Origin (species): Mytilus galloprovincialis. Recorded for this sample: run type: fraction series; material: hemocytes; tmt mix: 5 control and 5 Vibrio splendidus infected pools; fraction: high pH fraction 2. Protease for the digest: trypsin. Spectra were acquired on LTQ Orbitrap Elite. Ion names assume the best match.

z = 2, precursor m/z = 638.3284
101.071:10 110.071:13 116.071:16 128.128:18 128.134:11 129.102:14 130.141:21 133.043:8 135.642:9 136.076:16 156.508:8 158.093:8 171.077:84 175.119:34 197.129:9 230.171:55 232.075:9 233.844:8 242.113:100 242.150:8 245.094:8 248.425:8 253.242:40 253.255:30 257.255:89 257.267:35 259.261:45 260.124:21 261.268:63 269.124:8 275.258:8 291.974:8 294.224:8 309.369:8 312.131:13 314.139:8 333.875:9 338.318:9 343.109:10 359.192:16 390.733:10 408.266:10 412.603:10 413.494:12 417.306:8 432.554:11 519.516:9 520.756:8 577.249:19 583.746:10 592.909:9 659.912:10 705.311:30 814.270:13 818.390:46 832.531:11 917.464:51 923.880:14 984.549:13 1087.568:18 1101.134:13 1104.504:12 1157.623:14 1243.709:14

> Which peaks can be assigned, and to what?
| m/z | ion |
|---|---|
| 175.119 | y1 |
| 577.249 | y5 |
| 705.311 | y6 |
| 818.390 | y7 |
| 917.464 | y8 |
| 1087.568 | y10 |
| 260.124 | b3 |
| 359.192 | b4 |
| 158.093 | y1-17 |
| 171.077 | b2-18 |
| 242.113 | b3-18 |
| 101.071 | imm Q |
| 133.043 | imm C(cam) |

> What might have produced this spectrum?
STAVVLQC(+57.02)AGNR
Confidence: 99%

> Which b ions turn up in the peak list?
b3 and b4.

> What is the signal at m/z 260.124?
Ion b3 is the peak at m/z 260.124: the first 3 residues (STA), charge 1+.

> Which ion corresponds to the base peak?
That peak, m/z 242.113, is b3-18: the first 3 residues (STA), charge 1+ after loss of water.